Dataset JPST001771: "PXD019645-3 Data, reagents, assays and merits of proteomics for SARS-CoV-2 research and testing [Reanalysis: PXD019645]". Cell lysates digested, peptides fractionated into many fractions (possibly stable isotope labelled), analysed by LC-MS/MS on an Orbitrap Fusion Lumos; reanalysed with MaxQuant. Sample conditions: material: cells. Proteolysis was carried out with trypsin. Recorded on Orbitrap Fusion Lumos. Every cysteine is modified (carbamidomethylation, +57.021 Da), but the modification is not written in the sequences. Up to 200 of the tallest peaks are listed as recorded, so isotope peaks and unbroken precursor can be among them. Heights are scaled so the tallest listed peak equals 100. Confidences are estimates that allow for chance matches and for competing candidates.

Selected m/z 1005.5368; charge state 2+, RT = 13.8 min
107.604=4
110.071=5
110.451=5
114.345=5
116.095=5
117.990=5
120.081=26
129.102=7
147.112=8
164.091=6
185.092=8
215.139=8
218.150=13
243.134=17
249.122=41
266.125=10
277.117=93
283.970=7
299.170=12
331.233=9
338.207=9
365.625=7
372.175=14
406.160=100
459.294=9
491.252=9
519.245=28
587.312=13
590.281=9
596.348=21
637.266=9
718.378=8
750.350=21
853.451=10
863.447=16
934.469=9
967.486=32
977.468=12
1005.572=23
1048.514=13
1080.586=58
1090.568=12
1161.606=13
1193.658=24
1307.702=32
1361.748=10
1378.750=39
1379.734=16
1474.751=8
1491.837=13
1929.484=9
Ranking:
* FEELLANLLNEQHQIAK [99%]
Calculated monoisotopic mass: 2009.0582 Da
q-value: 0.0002
Neutral mass: 2009.059 Da
Order not shown by the fragments: F1-E2, E11-Q12
Peak labels:
m/z 147.11: y1
m/z 218.15: y2
m/z 331.23: y3
m/z 459.29: y4
m/z 596.35: y5
m/z 853.45: y7
m/z 967.49: y8
m/z 1080.59: y9
m/z 1193.66: y10
m/z 1307.70: y11
m/z 1378.75: y12
m/z 1491.84: y13
m/z 277.12: b2
m/z 406.16: b3
m/z 519.25: b4
m/z 129.10: y1-H2O
m/z 249.12: a2
m/z 491.25: a4
m/z 215.14: internal-EL-CO
m/z 243.13: internal-EL
m/z 266.13: internal-QH
m/z 299.17: internal-LAN
m/z 372.18: internal-EEL
m/z 110.07: H immonium
m/z 120.08: F immonium